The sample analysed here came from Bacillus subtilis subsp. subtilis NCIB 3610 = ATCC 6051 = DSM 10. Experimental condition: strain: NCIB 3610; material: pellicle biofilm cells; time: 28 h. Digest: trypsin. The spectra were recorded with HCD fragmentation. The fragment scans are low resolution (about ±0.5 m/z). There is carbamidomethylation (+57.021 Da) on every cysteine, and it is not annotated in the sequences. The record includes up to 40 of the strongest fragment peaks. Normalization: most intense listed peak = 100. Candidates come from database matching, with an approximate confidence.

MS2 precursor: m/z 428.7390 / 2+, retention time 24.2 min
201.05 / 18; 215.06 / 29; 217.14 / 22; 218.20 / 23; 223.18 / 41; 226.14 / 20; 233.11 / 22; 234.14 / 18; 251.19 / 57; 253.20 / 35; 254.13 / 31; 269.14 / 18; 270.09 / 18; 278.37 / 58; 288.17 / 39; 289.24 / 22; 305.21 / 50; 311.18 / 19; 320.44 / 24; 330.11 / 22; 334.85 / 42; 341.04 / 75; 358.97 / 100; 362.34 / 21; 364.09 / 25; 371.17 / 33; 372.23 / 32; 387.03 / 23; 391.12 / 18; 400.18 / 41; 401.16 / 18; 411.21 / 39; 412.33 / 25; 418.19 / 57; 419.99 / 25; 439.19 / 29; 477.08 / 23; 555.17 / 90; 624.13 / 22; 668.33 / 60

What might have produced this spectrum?
GMIHISAK
Confidence: 0.99

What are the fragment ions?
y5 555.17
y6 668.33
y5 2+ 278.37
y4 418.19
y3 305.21
y6 2+ 334.85
y7 2+ 400.18
b4 439.19
y2 218.20
y2-NH3 201.05

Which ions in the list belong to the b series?
b4.

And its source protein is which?
Sporulation kinase B (kinB, Q08430), residues 344 to 351.